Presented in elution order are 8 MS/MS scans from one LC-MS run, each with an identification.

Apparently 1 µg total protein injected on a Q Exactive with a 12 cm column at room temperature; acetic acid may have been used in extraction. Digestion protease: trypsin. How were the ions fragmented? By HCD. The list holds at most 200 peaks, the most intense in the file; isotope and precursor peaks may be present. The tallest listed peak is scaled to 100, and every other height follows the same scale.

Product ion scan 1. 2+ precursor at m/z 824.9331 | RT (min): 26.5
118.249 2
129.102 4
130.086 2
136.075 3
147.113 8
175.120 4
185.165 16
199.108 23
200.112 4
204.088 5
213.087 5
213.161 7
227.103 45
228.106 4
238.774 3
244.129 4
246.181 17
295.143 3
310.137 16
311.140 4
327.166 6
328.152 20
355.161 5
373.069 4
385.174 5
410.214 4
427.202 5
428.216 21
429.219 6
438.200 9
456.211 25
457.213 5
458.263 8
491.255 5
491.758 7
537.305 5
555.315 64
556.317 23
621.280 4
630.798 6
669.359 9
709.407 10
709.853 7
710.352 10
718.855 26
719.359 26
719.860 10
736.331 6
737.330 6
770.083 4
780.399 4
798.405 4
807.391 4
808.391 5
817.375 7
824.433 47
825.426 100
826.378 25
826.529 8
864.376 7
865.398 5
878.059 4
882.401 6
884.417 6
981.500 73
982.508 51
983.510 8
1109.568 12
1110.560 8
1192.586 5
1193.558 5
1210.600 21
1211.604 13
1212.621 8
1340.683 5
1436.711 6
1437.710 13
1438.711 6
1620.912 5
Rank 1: VIPETGAPSQNPPDVK
Probability correct: 99%
Monoisotopic mass: 1647.8468 Da | Bonds covered: 9 of 15 | Residues whose order the peaks leave open: V1-I2, P3-E4, G6-A7, P8-Q10, P13-D14
Fragment ions: y1 (147.113); y2 (246.181); y4 (458.263); y5 (555.315); y6 (669.359); y9 (981.500); y9++ (491.255); y11 (1109.568); y12 (1210.600); y14 (1436.711); y14++ (718.855); b2 (213.161); y1-H2O (129.102); y1-NH3 (130.086); y5-H2O (537.305); y7-NH3 (780.399); y12-H2O (1192.586); y14-H2O++ (709.853); y14-NH3++ (710.352); a2 (185.165); int. PE-CO (199.108); int. PD (213.087); int. PE (227.103); int. TGAP (327.166); int. PET (328.152); int. PETG (385.174); int. PETGA (456.211); int. PE-CO 13C (200.112); int. PE 13C (228.106); int. PETGA 13C (457.213); y5 13C (556.317); y14++ 13C (719.359); y14++ 13C2 (719.860); y9 13C (982.508); y9 13C2 (983.510); y12 13C (1211.604)

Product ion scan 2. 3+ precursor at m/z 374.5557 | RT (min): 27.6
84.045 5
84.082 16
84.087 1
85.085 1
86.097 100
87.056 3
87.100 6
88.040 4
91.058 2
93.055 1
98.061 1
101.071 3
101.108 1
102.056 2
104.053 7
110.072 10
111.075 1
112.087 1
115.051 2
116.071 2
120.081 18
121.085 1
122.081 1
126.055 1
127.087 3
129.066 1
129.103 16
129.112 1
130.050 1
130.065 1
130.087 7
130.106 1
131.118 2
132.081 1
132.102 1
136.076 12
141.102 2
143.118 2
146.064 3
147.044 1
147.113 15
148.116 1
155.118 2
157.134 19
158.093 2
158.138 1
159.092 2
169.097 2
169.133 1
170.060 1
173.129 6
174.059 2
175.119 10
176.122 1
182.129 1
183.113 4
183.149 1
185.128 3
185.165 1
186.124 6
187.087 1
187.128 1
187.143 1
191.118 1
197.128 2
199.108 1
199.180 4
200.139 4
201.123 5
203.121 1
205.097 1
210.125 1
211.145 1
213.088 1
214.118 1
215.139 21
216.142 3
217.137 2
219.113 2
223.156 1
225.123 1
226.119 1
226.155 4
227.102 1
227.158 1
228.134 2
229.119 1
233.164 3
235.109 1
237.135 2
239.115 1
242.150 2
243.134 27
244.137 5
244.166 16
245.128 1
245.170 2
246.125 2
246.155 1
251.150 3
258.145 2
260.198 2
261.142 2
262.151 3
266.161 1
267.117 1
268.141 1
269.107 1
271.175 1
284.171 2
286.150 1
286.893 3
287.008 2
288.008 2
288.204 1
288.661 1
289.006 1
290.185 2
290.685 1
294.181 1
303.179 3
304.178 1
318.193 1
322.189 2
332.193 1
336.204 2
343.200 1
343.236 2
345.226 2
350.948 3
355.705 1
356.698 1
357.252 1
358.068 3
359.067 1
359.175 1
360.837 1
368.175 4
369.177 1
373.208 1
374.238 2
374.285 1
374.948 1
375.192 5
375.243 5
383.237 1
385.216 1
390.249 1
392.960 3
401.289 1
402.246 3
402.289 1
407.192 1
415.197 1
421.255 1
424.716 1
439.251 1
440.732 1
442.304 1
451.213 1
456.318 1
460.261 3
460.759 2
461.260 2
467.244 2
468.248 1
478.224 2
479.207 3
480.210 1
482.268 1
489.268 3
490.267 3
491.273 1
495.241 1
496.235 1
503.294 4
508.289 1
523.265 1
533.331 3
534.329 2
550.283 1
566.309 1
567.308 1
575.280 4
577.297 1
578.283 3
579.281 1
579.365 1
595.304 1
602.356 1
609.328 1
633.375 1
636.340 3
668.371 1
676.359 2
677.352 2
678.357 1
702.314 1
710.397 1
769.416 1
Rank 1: ALQVMHVVPK
Probability correct: 99%
Monoisotopic mass: 1120.6427 Da | Bonds covered: 7 of 9 | Residues whose order the peaks leave open: A1-L2, Q3-V4
Fragment ions: y1 (147.113); y2 (244.166); y3 (343.236); y4 (442.304); y5 (579.365); y5++ (290.185); y6 (710.397); y6++ (355.705); b2 (185.128); y1-H2O (129.103); y1-NH3 (130.087); y2-H2O (226.155); a2 (157.134); int. HVV (336.204); int. QVM (359.175); int. VMH (368.175); int. VMHV (467.244); int. QVMH (496.235); immonium Q-NH3 (84.045); immonium K-NH3 (84.082); immonium L/I (86.097); immonium Q (101.071); immonium K (101.108); immonium M (104.053); immonium H (110.072); immonium K-NH3 13C (85.085); immonium L/I 13C (87.100); immonium H 13C (111.075); y1 13C (148.116); a2 13C (158.138); y2-H2O 13C (227.158); y2 13C (245.170); y5++ 13C (290.685); int. VMH 13C (369.177); int. VMHV 13C (468.248)

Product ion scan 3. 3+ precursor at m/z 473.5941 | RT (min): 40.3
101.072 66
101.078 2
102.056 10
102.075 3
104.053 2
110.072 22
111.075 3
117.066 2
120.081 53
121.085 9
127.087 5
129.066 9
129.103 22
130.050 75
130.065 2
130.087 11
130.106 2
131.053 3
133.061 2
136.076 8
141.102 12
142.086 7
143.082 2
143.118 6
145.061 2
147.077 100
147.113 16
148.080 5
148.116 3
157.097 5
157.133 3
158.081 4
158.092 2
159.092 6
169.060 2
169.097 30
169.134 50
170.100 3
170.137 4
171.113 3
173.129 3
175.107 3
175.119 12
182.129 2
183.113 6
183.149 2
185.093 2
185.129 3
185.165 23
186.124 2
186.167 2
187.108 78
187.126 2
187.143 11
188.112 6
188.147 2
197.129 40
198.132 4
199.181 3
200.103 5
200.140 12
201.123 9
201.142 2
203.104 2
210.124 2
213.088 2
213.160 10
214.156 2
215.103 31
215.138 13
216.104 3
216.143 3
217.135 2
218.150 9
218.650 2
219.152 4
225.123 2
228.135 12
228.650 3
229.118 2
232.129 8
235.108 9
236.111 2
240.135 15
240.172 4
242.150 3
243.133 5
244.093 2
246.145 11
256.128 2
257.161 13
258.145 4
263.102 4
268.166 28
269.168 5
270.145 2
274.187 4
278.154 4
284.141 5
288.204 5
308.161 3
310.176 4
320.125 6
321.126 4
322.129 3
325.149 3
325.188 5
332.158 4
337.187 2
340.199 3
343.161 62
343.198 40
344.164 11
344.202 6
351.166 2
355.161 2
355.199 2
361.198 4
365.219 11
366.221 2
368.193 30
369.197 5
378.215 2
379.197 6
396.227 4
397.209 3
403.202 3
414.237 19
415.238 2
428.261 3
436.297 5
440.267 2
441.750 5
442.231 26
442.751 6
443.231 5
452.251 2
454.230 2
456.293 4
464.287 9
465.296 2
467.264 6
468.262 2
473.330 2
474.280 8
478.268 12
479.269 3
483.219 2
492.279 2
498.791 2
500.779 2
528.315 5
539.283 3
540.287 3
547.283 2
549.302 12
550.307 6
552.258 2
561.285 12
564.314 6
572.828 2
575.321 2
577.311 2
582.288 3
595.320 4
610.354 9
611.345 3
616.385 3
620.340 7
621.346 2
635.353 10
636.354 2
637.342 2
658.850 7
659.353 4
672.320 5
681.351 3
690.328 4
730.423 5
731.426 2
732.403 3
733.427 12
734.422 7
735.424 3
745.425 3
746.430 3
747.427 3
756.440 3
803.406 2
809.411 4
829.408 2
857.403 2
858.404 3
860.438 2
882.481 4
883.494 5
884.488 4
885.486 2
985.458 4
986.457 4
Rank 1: DVQVPAAQPVAPVQ
Probability correct: 99%
Monoisotopic mass: 1417.7565 Da | Bonds covered: 10 of 13 | Residues whose order the peaks leave open: D1-V2, P9-V10
Fragment ions: y1 (147.077); y2 (246.145); y3 (343.198); y4 (414.237); y6 (610.354); b2 (215.103); b3 (343.161); b4 (442.231); b5 (539.283); b7 (681.351); b8 (809.411); y1-H2O (129.066); y1-NH3 (130.050); y2-H2O (228.135); y2-NH3 (229.118); y3-H2O (325.188); y4-H2O (396.227); y4-NH3 (397.209); b3-H2O (325.149); a2 (187.108); int. PAA (240.135); int. VPA (268.166); int. PVAP (365.219); int. PAAQ (368.193); int. PVAPV (464.287); int. PAAQPV (564.314); immonium Q (101.072); immonium Q 13C (102.075); y1 13C (148.080); a2 13C (188.112); int. VPA 13C (269.168); b3 13C (344.164); y3 13C (344.202); int. PVAP 13C (366.221); int. PAAQ 13C (369.197); y4 13C (415.238); b4 13C (443.231)

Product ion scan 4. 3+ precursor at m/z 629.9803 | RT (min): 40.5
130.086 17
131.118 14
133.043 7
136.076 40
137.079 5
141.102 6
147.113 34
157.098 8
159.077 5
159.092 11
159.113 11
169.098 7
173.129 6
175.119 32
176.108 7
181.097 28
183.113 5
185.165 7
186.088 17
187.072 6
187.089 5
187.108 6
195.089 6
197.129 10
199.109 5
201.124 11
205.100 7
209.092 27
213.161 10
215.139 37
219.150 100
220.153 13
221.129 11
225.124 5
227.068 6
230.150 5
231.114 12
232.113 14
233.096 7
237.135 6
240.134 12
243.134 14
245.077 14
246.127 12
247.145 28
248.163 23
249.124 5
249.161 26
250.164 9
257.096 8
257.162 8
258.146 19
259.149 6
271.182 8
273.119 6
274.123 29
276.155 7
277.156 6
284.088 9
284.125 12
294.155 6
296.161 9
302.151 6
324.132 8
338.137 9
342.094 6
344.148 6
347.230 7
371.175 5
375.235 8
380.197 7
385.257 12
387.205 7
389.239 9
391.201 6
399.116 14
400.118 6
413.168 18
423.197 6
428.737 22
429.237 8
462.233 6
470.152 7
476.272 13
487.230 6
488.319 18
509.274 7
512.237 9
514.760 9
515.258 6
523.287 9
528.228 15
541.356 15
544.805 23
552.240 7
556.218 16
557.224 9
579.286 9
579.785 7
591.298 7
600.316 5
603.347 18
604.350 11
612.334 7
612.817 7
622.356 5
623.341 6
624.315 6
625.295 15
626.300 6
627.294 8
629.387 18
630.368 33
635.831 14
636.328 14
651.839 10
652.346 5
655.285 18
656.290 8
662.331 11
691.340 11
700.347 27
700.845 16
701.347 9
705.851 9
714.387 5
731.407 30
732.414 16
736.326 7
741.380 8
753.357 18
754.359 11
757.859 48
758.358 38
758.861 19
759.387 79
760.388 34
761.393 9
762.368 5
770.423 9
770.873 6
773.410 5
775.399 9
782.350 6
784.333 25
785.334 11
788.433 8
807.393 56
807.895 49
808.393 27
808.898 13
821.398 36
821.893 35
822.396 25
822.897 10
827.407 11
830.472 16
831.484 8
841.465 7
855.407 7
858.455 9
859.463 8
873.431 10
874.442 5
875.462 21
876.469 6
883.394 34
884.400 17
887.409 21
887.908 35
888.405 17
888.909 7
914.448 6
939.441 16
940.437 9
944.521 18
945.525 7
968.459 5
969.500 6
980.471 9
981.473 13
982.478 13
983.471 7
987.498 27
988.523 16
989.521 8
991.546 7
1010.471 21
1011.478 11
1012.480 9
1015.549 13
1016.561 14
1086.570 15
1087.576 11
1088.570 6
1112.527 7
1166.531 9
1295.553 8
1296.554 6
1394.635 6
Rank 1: FVTMEGHVEVPADEVTK
Probability correct: 99%
Monoisotopic mass: 1886.9084 Da | Bonds covered: 12 of 16 | Residues whose order the peaks leave open: F1-V2, M4-H7
Fragment ions: y1 (147.113); y2 (248.163); y3 (347.230); y4 (476.272); y5 (591.298); y6 (662.331); y7 (759.387); y7++ (380.197); y8 (858.455); y9 (987.498); y10 (1086.570); y14++ (770.873); y15++ (821.398); b2 (247.145); y1-NH3 (130.086); y2-H2O (230.150); y7-H2O (741.380); y9-H2O (969.500); y14-NH3++ (762.368); b7-H2O (784.333); b13-H2O (1394.635); a2 (219.150); int. PAD (284.125); int. GHV (294.155); int. EGH (324.132); int. DEV (344.148); int. PADE (413.168); int. EGHV (423.197); int. PADEV (512.237); a2 13C (220.153); y7 13C (760.388); y7 13C2 (761.393); b7-H2O 13C (785.334); y15++ 13C (821.893); y15++ 13C2 (822.396); y15++ 13C3 (822.897); y8 13C (859.463); y10 13C (1087.576); y10 13C2 (1088.570)

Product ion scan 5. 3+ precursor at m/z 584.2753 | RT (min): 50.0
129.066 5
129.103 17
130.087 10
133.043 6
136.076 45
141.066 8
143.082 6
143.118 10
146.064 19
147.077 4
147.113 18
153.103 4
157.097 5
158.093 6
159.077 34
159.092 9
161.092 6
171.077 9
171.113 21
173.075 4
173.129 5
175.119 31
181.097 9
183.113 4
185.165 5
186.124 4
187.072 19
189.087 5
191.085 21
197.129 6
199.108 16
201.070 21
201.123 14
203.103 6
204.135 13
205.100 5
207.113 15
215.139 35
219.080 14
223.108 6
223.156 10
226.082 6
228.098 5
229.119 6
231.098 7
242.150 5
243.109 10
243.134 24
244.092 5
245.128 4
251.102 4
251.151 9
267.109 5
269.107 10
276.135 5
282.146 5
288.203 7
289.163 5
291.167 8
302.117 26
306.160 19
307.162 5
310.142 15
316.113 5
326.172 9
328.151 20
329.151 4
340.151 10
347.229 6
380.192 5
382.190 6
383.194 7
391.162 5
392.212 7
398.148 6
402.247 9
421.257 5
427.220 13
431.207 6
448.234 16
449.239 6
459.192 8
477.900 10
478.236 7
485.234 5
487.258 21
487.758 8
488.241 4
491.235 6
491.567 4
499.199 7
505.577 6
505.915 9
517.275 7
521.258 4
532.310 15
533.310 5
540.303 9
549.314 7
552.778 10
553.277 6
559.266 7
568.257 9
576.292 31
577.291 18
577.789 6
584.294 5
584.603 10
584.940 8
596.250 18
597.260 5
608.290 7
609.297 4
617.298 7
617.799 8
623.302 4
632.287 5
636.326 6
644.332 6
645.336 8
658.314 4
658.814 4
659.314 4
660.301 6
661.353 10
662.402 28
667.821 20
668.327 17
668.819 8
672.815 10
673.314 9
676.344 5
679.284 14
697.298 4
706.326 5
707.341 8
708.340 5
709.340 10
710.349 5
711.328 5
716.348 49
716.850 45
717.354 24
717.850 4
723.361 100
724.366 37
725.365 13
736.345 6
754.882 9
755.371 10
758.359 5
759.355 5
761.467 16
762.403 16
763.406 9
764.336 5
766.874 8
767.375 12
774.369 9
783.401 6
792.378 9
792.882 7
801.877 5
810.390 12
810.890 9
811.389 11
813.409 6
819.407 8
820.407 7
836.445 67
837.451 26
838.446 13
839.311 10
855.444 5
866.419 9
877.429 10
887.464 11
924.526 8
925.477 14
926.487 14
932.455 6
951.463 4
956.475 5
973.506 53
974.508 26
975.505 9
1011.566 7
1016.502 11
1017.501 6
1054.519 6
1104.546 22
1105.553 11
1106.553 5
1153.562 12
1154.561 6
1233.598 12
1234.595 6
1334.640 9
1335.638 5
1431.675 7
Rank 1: MSTPTEMHIFQC(+57.02)IR
Probability correct: 99%
Monoisotopic mass: 1749.8001 Da | Bonds covered: 13 of 13 | Residues whose order the peaks leave open: none
Fragment ions: y1 (175.119); y2 (288.203); y3 (448.234); y4 (576.292); y5 (723.361); y6 (836.445); y7 (973.506); y7++ (487.258); y8 (1104.546); y8++ (552.778); y9 (1233.598); y9++ (617.298); y10 (1334.640); y10++ (667.821); y11 (1431.675); y11++ (716.348); y11+++ (477.900); y12++ (766.874); y13++ (810.390); b2 (219.080); y1-NH3 (158.093); y3-NH3 (431.207); y4-NH3 (559.266); y7-NH3 (956.475); y9-H2O++ (608.290); y10-H2O++ (658.814); y11-H2O++ (707.341); y12-NH3++ (758.359); y13-NH3++ (801.877); b2-H2O (201.070); b3-H2O (302.117); a2 (191.085); int. PTE-H2O (310.142); int. PTE (328.151); int. MHI (382.190); int. EMH (398.148); int. PTEM (459.192); int. TEMH (499.199); int. PTEMH (596.250); int. PTEMHI (709.340); immonium C(cam) (133.043); int. PTE 13C (329.151); y3 13C (449.239); y11+++ 13C (478.236); y7++ 13C (487.758); y8++ 13C (553.277); y4 13C (577.291); y9++ 13C (617.799); y10-H2O++ 13C (659.314); y10++ 13C (668.327); int. PTEMHI 13C (710.349); y11++ 13C (716.850); y11++ 13C2 (717.354); y11++ 13C3 (717.850); y5 13C (724.366); y5 13C2 (725.365); y12++ 13C (767.375); y13++ 13C (810.890); y13++ 13C2 (811.389); y6 13C (837.451); y7 13C (974.508); y7 13C2 (975.505); y8 13C (1105.553); y9 13C (1234.595); y10 13C (1335.638)
Probable second peptide in the scan: LENQLHELEQDLNR (3+), giving b2 (243.134); y2 (289.163); y3 (402.247); b4 (485.234); y4 (517.275); y5 (645.336); y7 (887.464); y8 (1016.502); b9 (1106.553); y9 (1153.562)

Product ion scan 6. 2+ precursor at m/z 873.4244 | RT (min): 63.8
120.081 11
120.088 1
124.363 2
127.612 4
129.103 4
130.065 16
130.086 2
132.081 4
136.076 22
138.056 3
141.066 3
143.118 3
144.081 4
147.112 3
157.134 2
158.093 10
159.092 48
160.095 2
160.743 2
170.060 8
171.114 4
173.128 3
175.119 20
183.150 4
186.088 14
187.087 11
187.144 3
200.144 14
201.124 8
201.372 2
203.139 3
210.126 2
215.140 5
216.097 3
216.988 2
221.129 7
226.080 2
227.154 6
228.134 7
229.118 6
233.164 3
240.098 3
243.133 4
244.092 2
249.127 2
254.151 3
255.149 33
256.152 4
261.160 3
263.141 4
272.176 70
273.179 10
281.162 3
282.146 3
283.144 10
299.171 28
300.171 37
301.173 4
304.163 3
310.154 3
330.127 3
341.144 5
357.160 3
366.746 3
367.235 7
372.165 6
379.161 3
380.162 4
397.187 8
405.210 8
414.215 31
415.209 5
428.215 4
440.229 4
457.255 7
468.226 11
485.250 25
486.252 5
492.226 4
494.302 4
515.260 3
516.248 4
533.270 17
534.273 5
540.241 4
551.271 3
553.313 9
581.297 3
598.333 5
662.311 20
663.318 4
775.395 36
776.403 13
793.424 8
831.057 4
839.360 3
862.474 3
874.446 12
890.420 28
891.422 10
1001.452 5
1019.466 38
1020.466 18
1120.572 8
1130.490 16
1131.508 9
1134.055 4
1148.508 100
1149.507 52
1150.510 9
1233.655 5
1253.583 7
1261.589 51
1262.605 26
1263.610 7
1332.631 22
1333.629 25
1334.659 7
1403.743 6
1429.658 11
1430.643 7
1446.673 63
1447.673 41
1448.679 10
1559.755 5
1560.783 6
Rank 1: WLNAIEEDIEQTER
Probability correct: 99%
Monoisotopic mass: 1744.8268 Da | Bonds covered: 13 of 13 | Residues whose order the peaks leave open: none
Fragment ions: y1 (175.119); y2 (304.163); y3 (405.210); y4 (533.270); y5 (662.311); y6 (775.395); y7 (890.420); y8 (1019.466); y9 (1148.508); y10 (1261.589); y11 (1332.631); y12 (1446.673); y13 (1559.755); b2 (300.171); b3 (414.215); b4 (485.250); b5 (598.333); y1-NH3 (158.093); y4-H2O (515.260); y8-H2O (1001.452); y9-H2O (1130.490); y12-NH3 (1429.658); b3-NH3 (397.187); b4-NH3 (468.226); a2 (272.176); a4 (457.255); int. NA (186.088); int. DI-CO (201.124); int. IE-CO (215.140); int. LN (228.134); int. DI (229.118); int. IE (243.133); int. LNA (299.171); int. NAIE (428.215); immonium W (159.092); immonium W 13C (160.095); a2 13C (273.179); b2 13C (301.173); b4 13C (486.252); y4 13C (534.273); y5 13C (663.318); y6 13C (776.403); y7 13C (891.422); y8 13C (1020.466); y9 13C (1149.507); y9 13C2 (1150.510); y11 13C (1333.629); y12 13C (1447.673); y12 13C2 (1448.679)

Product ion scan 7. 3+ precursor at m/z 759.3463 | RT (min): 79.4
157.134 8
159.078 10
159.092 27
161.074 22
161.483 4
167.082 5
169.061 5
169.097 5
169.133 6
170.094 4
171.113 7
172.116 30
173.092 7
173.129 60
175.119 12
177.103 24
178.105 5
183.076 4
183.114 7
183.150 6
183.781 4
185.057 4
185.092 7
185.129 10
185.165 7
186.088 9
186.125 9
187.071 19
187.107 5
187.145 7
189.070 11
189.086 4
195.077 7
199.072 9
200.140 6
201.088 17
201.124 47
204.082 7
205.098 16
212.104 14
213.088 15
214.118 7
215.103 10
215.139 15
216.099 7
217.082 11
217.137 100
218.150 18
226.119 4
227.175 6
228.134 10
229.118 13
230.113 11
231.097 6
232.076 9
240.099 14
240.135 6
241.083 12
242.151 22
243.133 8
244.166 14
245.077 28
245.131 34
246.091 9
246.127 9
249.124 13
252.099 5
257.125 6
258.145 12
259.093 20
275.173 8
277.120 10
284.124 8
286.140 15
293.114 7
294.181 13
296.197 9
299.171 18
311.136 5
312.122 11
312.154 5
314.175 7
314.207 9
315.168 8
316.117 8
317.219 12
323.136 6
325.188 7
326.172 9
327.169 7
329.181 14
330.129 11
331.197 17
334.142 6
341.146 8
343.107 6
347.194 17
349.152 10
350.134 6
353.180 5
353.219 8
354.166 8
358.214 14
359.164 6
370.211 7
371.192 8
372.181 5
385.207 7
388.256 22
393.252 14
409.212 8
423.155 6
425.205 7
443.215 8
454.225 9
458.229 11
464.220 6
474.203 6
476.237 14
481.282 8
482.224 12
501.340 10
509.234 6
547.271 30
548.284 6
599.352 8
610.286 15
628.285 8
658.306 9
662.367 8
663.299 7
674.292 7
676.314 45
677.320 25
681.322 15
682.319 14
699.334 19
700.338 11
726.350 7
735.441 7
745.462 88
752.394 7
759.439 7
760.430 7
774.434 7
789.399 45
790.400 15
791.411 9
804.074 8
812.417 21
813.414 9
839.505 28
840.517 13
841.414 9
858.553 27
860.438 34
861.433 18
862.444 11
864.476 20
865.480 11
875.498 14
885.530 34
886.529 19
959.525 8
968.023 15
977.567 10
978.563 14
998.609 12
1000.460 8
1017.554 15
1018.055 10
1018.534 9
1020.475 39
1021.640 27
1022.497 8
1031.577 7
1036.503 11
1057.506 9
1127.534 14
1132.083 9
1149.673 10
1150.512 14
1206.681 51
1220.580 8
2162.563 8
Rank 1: EELQQALDEAEC(+57.02)ALEAEEAK
Probability correct: 99%
Monoisotopic mass: 2275.0162 Da | Bonds covered: 13 of 19 | Residues whose order the peaks leave open: Q4-A6, D8-A10, A19-K20
Fragment ions: y2 (218.150); y3 (347.194); y4 (476.237); y5 (547.271); y6 (676.314); y7 (789.399); y8 (860.438); y9 (1020.475); b2 (259.093); b3 (372.181); b6 (699.334); b7 (812.417); b10 (1127.534); y2-H2O (200.140); y2-NH3 (201.124); y3-H2O (329.181); y4-H2O (458.229); y6-H2O (658.306); y18-H2O++ (1000.460); b2-H2O (241.083); b3-H2O (354.166); b4-H2O (482.224); b5-H2O (610.286); b6-H2O (681.322); a2 (231.097); int. EAE-H2O (312.122); int. DEA (316.117); int. EAE (330.129); int. ELQ-H2O (353.180); int. LQQ (370.211); int. ELQ (371.192); int. ALEA (385.207); int. LEAE (443.215); int. EC(+57.02)AL (474.203); y6 13C (677.320); b6 13C (700.338); y7 13C (790.400); y7 13C2 (791.411); b7 13C (813.414)

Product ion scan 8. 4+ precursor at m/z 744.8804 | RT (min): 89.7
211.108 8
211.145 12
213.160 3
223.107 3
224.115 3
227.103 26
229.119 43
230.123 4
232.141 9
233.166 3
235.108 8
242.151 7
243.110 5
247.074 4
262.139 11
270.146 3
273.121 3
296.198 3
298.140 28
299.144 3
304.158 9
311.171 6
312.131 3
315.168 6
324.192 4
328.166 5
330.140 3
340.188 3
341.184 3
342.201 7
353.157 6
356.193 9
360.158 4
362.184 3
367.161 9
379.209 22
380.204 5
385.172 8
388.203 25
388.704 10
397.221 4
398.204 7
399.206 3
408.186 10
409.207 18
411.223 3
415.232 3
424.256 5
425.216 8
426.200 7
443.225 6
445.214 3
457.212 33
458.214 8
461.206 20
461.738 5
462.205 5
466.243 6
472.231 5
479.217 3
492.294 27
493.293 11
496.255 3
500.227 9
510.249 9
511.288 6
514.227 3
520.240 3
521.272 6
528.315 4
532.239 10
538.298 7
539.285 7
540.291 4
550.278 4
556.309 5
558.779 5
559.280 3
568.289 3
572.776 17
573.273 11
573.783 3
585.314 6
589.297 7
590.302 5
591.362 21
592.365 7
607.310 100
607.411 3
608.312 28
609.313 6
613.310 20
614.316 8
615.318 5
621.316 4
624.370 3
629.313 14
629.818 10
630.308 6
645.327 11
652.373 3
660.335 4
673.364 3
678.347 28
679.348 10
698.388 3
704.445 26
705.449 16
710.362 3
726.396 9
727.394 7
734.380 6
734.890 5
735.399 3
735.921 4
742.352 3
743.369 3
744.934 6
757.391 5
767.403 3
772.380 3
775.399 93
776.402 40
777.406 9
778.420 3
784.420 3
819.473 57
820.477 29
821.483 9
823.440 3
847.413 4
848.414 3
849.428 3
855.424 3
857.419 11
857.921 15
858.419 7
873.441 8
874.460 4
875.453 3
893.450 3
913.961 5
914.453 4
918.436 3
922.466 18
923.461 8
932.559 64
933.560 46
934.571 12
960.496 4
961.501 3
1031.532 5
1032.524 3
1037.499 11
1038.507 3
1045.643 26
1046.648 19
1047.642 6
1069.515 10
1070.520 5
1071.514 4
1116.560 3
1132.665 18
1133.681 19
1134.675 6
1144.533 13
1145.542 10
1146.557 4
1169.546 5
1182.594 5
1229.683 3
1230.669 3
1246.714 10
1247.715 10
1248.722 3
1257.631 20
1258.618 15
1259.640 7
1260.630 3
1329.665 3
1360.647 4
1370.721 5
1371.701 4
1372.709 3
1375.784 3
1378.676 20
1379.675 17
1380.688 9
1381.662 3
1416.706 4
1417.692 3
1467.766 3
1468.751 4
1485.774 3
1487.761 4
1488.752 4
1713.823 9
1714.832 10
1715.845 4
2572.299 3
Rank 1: EVLPEASFIFTNHIPLMDFPAPTFDK
Probability correct: 90%
Monoisotopic mass: 2975.4779 Da | Bonds covered: 12 of 25 | Residues whose order the peaks leave open: E1-V2, P4-F8, I9-I14, P15-M17, D25-K26
Fragment ions: y2 (262.139); y3 (409.207); y4 (510.249); y5 (607.310); y5++ (304.158); y6 (678.347); y7 (775.399); y7++ (388.203); y8 (922.466); y8++ (461.738); y9 (1037.499); y12 (1378.676); b2 (229.119); b3 (342.201); b8 (873.441); y5-H2O (589.297); y6-H2O (660.335); y7-H2O (757.391); y12-H2O (1360.647); b2-H2O (211.108); b3-H2O (324.192); b8-H2O (855.424); prec++ (1488.752); int. APT (270.146); int. PEA (298.140); int. LPE (340.188); int. TNH (353.157); int. LMD (360.158); int. PEAS (385.172); int. LPEA (411.223); int. PLMD (457.212); int. PTFD (461.206); int. TNHI (466.243); int. FTNH (500.227); int. PEASF (532.239); int. PEASFI (645.327); b2 13C (230.123); int. PEA 13C (299.144); y7++ 13C (388.704); int. PLMD 13C (458.214); int. PTFD 13C (462.205); y5-H2O 13C (590.302); y5 13C (608.312); y5 13C2 (609.313); y6 13C (679.348); y7 13C (776.402); y7 13C2 (777.406); y8 13C (923.461); y9 13C (1038.507); y12 13C (1379.675); y12 13C2 (1380.688)
Probable second peptide in the scan: LGANSLLDLVIFGR (2+), giving y2 (232.141); b3 (242.151); b4 (356.193); y3 (379.209); b5 (443.225); y4 (492.294); b6 (556.309); y5 (591.362); y6 (704.445); b8 (784.420); y7 (819.473); y8 (932.559); y9 (1045.643); y11 (1246.714)